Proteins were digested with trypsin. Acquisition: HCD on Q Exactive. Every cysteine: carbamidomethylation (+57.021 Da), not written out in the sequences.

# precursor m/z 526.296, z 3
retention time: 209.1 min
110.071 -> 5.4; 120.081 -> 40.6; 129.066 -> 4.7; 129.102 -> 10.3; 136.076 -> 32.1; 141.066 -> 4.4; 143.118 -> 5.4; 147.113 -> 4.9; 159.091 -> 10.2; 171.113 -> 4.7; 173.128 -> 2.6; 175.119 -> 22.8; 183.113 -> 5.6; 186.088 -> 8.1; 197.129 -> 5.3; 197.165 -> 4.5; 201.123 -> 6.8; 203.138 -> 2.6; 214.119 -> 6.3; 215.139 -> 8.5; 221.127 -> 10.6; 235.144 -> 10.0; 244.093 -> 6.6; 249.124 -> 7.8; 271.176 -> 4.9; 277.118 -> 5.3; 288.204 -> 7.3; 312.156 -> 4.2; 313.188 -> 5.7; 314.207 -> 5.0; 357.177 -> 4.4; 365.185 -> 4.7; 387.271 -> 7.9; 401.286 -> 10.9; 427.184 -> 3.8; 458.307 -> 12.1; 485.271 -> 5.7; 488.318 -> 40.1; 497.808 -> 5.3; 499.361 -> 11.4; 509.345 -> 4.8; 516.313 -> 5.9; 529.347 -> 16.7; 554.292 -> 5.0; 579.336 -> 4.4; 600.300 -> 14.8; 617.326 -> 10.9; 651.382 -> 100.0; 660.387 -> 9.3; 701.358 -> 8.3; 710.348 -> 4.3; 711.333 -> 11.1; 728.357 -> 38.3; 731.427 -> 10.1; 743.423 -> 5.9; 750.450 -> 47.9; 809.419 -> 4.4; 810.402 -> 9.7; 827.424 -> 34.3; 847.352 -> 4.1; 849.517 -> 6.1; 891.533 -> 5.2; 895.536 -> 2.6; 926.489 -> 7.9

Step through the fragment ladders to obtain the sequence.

The neutral mass calculated from the precursor m/z 526.296 and charge 3+ is 1575.866 Da.

y ions: C-terminus first, starting mass water plus a proton (19.018):
y1 175.119: +156.101 = R
y2 288.204: +113.085 = L/I
y3 401.286: +113.082 = L/I
y4 488.318: +87.032 = S
y5 651.382: +163.064 = Y
y6 750.450: +99.068 = V
y7 849.517: +99.067 = V
Step from the final y ion to the whole peptide (MH+): 727.36 = a gap of unknown composition

b series | from N-terminus | start H+ (1.007):
b ion 485.271: +484.264 = a gap of unknown composition
b ion 600.300: +115.029 = D
b ion 728.357: +128.057 = Q
b ion 827.424: +99.067 = V
b ion 926.489: +99.065 = V

Putting the steps together: {484.264}DQVVYSLLR. This is not a full sequence. Read L as L or I.

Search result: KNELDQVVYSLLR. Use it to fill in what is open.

484.264 Da is KNEL, whose residues add up to 484.265.
Its calculated mass is 1575.862 Da, and the precursor gives 1575.866.

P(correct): 0.99
Assignments:
- 175.119: y1
- 288.204: y2
- 401.286: y3
- 488.318: y4
- 651.382: y5
- 750.450: y6
- 849.517: y7
- 485.271: b4
- 600.300: b5
- 728.357: b6
- 827.424: b7
- 926.489: b8
- 271.176: y2-NH3
- 710.348: b6-H2O
- 711.333: b6-NH3
- 809.419: b7-H2O
- 810.402: b7-NH3
- 173.128: int SL-CO
- 183.113: int SL-H2O
- 201.123: int SL
- 244.093: int NE
- 314.207: int SLL
- 357.177: int NEL
- 136.076: Imm-Y